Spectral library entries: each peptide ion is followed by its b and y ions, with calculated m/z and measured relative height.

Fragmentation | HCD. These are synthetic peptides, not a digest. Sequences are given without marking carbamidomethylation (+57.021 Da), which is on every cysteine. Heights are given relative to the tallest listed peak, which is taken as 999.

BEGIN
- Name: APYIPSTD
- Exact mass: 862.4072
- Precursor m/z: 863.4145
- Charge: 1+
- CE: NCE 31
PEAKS
mz[169.10] = 200 [b2]; mz[235.09] = 120 [y2]; mz[322.12] = 70 [y3]; mz[332.16] = 999 [b3]; mz[419.18] = 879 [y4]
mz[445.24] = 300 [b4]; mz[532.26] = 80 [y5]; mz[542.30] = 20 [b5]; mz[792.38] = 10 [y7]
END

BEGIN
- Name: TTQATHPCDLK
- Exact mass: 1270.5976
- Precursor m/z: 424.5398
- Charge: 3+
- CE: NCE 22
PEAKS
mz[147.11] = 70 [y1]; mz[203.10] = 430 [b2]; mz[260.20] = 599 [y2]; mz[316.66] = 120 [y5(2+)]; mz[320.66] = 10 [b6(2+)]
mz[331.16] = 10 [b3]; mz[385.19] = 70 [y6(2+)]; mz[402.20] = 20 [b4]; mz[435.71] = 80 [y7(2+)]; mz[471.23] = 310 [y8(2+)]
mz[506.71] = 100 [b9(2+)]; mz[535.25] = 999 [y4]; mz[585.78] = 450 [y10(2+)]; mz[632.31] = 180 [y5]; mz[769.37] = 20 [y6]
mz[870.41] = 30 [y7]; mz[941.45] = 20 [y8]
END

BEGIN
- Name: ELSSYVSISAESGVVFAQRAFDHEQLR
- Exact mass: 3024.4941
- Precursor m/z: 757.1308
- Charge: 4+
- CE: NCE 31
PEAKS
mz[175.12] = 100 [y1]; mz[243.13] = 200 [b2]; mz[330.17] = 20 [b3]; mz[416.26] = 30 [y3]; mz[539.61] = 20 [y13(3+)]
mz[572.64] = 20 [y14(3+)]; mz[580.26] = 30 [b5]; mz[586.30] = 20 [y9(2+)]; mz[620.66] = 70 [y16(3+)]; mz[650.33] = 20 [y10(2+)]
mz[663.67] = 30 [y17(3+)]; mz[679.33] = 60 [b6]; mz[682.36] = 450 [y5]; mz[685.85] = 110 [y11(2+)]; mz[687.35] = 50 [y18(3+)]
mz[716.36] = 180 [y19(3+)]; mz[754.05] = 80 [y20(3+)]; mz[759.38] = 430 [y12(2+)]; mz[783.06] = 30 [y21(3+)]; mz[808.92] = 480 [y13(2+)]
mz[858.45] = 170 [y14(2+)]; mz[886.96] = 460 [y15(2+)]; mz[930.48] = 699 [y16(2+)]; mz[995.00] = 500 [y17(2+)]; mz[1030.52] = 450 [y18(2+)]
mz[1074.04] = 999 [y19(2+)]; mz[1130.58] = 150 [y20(2+)]; mz[1174.09] = 380 [y21(2+)]; mz[1223.63] = 50 [y22(2+)]
END

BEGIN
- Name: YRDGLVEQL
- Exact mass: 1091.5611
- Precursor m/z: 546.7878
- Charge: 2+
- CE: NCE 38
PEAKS
mz[132.10] = 280 [y1]; mz[260.16] = 60 [y2]; mz[320.17] = 90 [b2]; mz[435.20] = 90 [b3]; mz[492.22] = 130 [b4]
mz[605.30] = 999 [b5]; mz[704.37] = 789 [b6]; mz[833.42] = 639 [b7]; mz[961.47] = 110 [b8]
END

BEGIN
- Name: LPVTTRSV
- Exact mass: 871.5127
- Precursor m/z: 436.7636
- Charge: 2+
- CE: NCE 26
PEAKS
mz[211.14] = 110 [b2]; mz[310.21] = 20 [b3]; mz[380.22] = 999 [y7(2+)]; mz[462.27] = 40 [y4]; mz[563.31] = 210 [y5]
mz[662.38] = 170 [y6]; mz[759.44] = 90 [y7]
END

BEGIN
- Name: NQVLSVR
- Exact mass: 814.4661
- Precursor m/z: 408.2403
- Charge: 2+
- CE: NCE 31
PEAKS
mz[175.12] = 200 [y1]; mz[243.11] = 260 [b2]; mz[274.19] = 110 [y2]; mz[342.18] = 60 [b3]; mz[361.22] = 440 [y3]
mz[474.30] = 999 [y4]; mz[542.29] = 30 [b5]; mz[573.37] = 859 [y5]; mz[701.43] = 40 [y6]
END